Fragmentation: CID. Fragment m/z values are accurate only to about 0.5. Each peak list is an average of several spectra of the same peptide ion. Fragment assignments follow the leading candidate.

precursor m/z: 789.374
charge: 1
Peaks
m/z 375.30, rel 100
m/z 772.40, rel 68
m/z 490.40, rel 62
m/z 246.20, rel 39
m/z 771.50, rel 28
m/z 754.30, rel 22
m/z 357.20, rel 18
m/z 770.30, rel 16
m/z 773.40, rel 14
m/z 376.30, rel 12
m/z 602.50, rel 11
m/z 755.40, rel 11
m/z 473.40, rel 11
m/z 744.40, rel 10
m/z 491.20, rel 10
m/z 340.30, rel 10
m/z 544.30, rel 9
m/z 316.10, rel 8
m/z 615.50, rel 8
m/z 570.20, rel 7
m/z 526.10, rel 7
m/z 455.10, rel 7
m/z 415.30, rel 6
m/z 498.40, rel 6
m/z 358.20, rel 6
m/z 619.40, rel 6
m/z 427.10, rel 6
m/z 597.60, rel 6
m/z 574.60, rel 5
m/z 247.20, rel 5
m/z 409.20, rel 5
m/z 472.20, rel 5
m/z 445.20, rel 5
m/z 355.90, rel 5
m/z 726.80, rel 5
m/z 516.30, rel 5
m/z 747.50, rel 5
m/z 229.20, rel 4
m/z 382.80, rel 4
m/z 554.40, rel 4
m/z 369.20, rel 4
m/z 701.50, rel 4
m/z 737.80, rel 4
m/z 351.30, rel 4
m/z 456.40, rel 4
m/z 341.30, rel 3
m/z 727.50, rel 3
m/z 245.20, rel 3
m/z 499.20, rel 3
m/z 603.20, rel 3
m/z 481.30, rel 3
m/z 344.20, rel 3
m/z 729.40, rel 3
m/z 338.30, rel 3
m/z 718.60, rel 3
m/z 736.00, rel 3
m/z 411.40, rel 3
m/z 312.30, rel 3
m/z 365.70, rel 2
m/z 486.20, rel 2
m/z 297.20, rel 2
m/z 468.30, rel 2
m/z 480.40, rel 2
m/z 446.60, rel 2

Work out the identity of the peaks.
y2 (246.20), y3 (375.30), y4 (490.40), b5 (544.30), y3-H2O (357.20), precursor-H2O (771.50), precursor-NH3 (772.40), y3-H2O isotope (358.20), y3 isotope (376.30), y4 isotope (491.20)

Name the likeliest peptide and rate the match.
AVEDEAR (almost certain)

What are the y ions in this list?
y2, y3 and y4.

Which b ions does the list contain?
b5.

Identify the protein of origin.
Glycerol-3-phosphate acyltransferase (plsB, P0A7A7), residues 229 to 235.

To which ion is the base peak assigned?
Identity of m/z 375.30: y3 - the last 3 residues (EAR), charge 1+.